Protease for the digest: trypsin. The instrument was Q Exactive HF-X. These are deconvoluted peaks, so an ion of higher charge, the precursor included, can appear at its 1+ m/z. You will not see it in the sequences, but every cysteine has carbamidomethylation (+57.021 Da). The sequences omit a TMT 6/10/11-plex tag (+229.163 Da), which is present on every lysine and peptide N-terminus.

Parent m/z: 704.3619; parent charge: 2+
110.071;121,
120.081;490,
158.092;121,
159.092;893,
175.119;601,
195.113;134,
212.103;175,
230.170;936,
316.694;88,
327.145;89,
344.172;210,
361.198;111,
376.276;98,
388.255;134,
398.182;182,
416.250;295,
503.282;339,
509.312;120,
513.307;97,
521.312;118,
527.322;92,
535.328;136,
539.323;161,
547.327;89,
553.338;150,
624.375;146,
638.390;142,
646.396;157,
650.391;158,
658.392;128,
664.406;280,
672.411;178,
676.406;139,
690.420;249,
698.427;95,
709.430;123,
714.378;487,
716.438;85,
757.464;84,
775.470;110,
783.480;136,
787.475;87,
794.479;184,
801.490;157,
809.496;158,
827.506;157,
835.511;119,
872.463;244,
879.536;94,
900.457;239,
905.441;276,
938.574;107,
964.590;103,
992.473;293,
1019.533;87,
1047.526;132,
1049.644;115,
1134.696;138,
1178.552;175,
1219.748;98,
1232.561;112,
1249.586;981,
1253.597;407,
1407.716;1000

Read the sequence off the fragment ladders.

The neutral mass of the precursor (m/z 704.3619, 2+) is 1406.709 Da.

y ions: C-terminus first, starting mass water plus a proton (19.018):
y1 175.119: +156.101 = R
y2 361.198: +186.079 = W
y ion 905.441: +544.243 = a stretch that the mass alone does not identify
y ion 992.473: +87.032 = S
Beyond the last y ion, up to the whole peptide (MH+): 415.24 = W with the terminal +229.16

The b series goes from the N-terminus, and its starting value is a proton (1.007):
b1 416.250: +415.243 = W with the terminal +229.16
b2 503.282: +87.032 = S
b4 714.378: +211.096 = a gap, perhaps N + P
b5 900.457: +186.079 = W
b6 1047.526: +147.069 = F
Between the last b ion and the whole peptide (MH+ - H2O): 342.18 = a gap, perhaps R + W

Reading, N- to C-terminus: WS{211.096}WFWR (unresolved stretches are given as masses).

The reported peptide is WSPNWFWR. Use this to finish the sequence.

PN weighs 211.096, for the gap of 211.096.
The peptide's calculated mass is 1406.709 Da.

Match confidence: 0.99
Fragment assignments:
m/z 120.08: Imm-F
m/z 158.09: y1-NH3
m/z 159.09: Imm-W
m/z 175.12: y1
m/z 230.17: cleaved tag
m/z 344.17: y2-NH3
m/z 361.20: y2
m/z 388.26: a1
m/z 398.18: internal PNW
m/z 416.25: b1
m/z 503.28: b2
m/z 714.38: b4
m/z 872.46: a5
m/z 900.46: b5
m/z 905.44: y6
m/z 992.47: y7
m/z 1019.53: a6
m/z 1047.53: b6
m/z 1407.72: p